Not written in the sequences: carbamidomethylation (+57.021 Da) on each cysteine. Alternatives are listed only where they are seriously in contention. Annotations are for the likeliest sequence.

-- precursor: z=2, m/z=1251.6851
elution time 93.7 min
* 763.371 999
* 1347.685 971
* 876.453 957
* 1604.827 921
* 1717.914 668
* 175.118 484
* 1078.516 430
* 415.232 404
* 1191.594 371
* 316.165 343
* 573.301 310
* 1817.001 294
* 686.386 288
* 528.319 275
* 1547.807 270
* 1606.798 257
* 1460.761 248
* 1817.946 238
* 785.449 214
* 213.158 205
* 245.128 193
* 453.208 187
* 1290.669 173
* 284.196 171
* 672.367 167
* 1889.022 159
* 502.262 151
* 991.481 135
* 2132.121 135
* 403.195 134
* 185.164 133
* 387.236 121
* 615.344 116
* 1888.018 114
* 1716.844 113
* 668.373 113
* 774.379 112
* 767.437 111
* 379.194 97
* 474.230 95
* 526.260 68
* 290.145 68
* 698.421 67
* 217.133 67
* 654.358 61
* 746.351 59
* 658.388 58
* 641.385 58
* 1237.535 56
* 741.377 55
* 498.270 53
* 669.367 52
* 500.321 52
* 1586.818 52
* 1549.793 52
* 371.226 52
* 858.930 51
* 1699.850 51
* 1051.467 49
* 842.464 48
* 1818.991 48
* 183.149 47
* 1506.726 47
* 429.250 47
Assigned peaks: y1 (175.118) | y2 (290.145) | y3 (453.208) | y6 (763.371) | y7 (876.453) | y8 (991.481) | y9 (1078.516) | y10 (1191.594) | y11 (1290.669) | y12 (1347.685) | y13 (1460.761) | y14 (1547.807) | y15 (1604.827) | y16 (1717.914) | y17 (1817.001) | y18 (1888.018) | y20 (2132.121) | b2 (213.158) | b3 (284.196) | b4 (371.226) | b6 (615.344) | b7 (686.386) | b8 (785.449) | y6-NH3 (746.351) | y15-H2O (1586.818) | b7-H2O (668.373) | b8-H2O (767.437) | a2 (185.164) | a7 (658.388) | internal PF-CO (217.133) | internal PF (245.128) | internal PFA (316.165) | internal ASPF (403.195) | internal PFAV (415.232) | internal PNVY (474.230) | internal PFAVL (528.319) | y18 iso1 (1889.022)
Assignment: IVASPFAVLGSIGVISDIPNVYDR
Reliability: 0.99
Competing matches: -
Molecular formula: C115H184N28O34
Bonds covered: 19 of 23
Observed mass: 2501.356 Da

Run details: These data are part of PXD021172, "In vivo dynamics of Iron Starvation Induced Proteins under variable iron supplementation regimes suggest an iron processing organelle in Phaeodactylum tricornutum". The analysed material came from Phaeodactylum tricornutum. The digest was prepared with trypsin. Note that the instrument was Q Exactive Plus.